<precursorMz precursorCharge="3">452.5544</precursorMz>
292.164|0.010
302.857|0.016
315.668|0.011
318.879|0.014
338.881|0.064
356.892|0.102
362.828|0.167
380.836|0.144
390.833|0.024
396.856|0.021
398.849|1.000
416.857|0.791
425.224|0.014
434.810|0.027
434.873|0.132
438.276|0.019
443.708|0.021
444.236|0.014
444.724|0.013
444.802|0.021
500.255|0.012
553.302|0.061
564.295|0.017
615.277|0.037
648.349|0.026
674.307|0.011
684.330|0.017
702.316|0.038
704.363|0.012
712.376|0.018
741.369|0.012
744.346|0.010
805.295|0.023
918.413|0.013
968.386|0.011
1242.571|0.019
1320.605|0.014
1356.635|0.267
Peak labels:
438.276 → y3 +YKK
553.302 → y4 +D
741.369 → y6 +ST
1242.571 → y10
500.255 → b4
615.277 → b5 +D
702.316 → b6 +S
Proposed peptides:
1) LDRDDSTDYKK [fairly high]
Modifications: none
Formula: C56H90N16O23
Theoretical neutral mass: 1354.6365 Da
Precursor mass error: +3.6 ppm
Backbone bonds with an ion: 6 of 10
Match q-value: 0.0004
Neutral mass: 1354.641 Da
Stretches of unproven order: D2-D4, Y9-K11

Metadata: The specimen is from Oncorhynchus mykiss. Conditions of this sample: material: posterior intestinal mucosa; treatment: mock exposure (sterile tryptic soya broth); time: 3 days post exposure; extract: FASP tryptic digest. The protease here was trypsin. Instrument = TripleTOF 5600.